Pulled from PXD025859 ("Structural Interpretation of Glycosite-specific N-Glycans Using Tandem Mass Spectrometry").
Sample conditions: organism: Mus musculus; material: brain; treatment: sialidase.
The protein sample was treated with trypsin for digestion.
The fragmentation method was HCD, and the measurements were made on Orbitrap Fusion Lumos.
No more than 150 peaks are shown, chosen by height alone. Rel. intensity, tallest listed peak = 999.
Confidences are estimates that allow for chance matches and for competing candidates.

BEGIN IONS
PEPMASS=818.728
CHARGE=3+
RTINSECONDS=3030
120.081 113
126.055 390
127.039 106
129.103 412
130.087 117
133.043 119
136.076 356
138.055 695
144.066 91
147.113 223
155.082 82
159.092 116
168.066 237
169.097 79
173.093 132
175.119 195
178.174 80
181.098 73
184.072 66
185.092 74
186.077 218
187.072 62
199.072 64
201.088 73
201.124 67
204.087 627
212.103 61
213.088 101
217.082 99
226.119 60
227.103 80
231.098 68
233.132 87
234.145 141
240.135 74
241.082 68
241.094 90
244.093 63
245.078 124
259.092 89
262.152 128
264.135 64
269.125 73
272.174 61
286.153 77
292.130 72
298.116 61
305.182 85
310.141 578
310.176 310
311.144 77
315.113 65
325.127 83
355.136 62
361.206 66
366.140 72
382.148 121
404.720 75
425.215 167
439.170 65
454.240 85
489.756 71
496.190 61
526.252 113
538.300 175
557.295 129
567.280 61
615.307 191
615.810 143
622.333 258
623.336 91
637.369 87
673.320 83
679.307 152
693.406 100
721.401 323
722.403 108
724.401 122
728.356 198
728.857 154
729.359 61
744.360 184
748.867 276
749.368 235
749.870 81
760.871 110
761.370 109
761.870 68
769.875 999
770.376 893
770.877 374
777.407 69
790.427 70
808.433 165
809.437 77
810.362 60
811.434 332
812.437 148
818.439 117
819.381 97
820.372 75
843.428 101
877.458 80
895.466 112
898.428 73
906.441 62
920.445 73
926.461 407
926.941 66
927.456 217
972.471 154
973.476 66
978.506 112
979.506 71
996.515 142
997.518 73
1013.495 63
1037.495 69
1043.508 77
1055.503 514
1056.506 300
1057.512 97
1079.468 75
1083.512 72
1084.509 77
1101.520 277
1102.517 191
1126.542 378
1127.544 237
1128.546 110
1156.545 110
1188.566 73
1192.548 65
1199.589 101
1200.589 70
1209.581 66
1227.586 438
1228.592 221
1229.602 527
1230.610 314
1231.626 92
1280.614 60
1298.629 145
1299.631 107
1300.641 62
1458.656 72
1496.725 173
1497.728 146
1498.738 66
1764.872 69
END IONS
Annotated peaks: 175.119 -> y_1, 262.152 -> y_2, 425.215 -> y_3, 538.300 -> y_4, 637.369 -> y_5, 724.401 -> y_6, 811.434 -> y_7, 926.461 -> y_8, 1055.503 -> y_9, 1126.542 -> y_10, 1298.629 -> y_12, 1458.656 -> y_13, 286.153 -> b_2, 454.240 -> b_4, 622.333 -> b_6, 721.401 -> b_7, 361.206 -> b_7^2, 808.433 -> b_8, 404.720 -> b_8^2, 895.466 -> b_9, 996.515 -> b_10, 1156.545 -> b_11, 1227.586 -> b_12, 1037.495 -> y_9-18, 1280.614 -> y_12-18, 269.125 -> b_2-17, 790.427 -> b_8-18, 877.458 -> b_9-18, 978.506 -> b_10-18, 489.756 -> b_10-18^2, 1209.581 -> b_12-18, 693.406 -> a_7, 1128.546 -> a_11, 1199.589 -> a_12, 240.135 -> internal APA, 133.043 -> C(cam) immonium, 136.076 -> Y immonium, 623.336 -> b_6 13C, 722.403 -> b_7 13C, 809.437 -> b_8 13C, 812.437 -> y_7 13C, 979.506 -> b_10-18 13C, 997.518 -> b_10 13C, 1056.506 -> y_9 13C, 1057.512 -> y_9 13C2, 1127.544 -> y_10 13C, 1200.589 -> a_12 13C, 1228.592 -> b_12 13C, 1299.631 -> y_12 13C, 1300.641 -> y_12 13C2
Peptide matches:
1. ERPAPAVSSTC[+57.0215]ATAEDSSVLYSR (confident)
Modified residues: carbamidomethylation on C11 | Explained intensity: 33% | Cleavages seen: 19 of 22 | Precursor neutral mass: 2453.162 Da